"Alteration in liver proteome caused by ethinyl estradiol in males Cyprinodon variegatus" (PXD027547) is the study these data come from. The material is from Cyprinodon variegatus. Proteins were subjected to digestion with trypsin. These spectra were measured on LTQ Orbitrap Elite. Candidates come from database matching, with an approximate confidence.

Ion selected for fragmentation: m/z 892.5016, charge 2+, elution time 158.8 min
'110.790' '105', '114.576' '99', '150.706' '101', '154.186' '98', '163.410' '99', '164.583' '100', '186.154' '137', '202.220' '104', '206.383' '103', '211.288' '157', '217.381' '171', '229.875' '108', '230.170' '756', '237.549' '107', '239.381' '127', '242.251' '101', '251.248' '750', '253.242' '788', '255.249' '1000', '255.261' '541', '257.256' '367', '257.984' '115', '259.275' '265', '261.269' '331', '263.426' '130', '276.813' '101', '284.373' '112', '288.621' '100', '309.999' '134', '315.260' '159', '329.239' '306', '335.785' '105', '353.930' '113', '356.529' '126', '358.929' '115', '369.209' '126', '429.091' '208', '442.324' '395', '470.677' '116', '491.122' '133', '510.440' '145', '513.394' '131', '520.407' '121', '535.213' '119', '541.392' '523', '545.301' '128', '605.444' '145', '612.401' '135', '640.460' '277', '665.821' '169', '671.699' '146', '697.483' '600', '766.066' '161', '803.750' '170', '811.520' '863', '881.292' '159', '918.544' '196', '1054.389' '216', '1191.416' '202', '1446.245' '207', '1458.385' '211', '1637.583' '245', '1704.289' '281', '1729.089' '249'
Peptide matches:
1) (tmt)-VLVVGNPANTNC(cam)LIA (confidence 60%)
Assignments: 329.239 -> b1 | 442.324 -> b2 | 541.392 -> b3 | 640.460 -> b4 | 697.483 -> b5 | 811.520 -> b6 | 513.394 -> a3 | 230.170 -> intact tag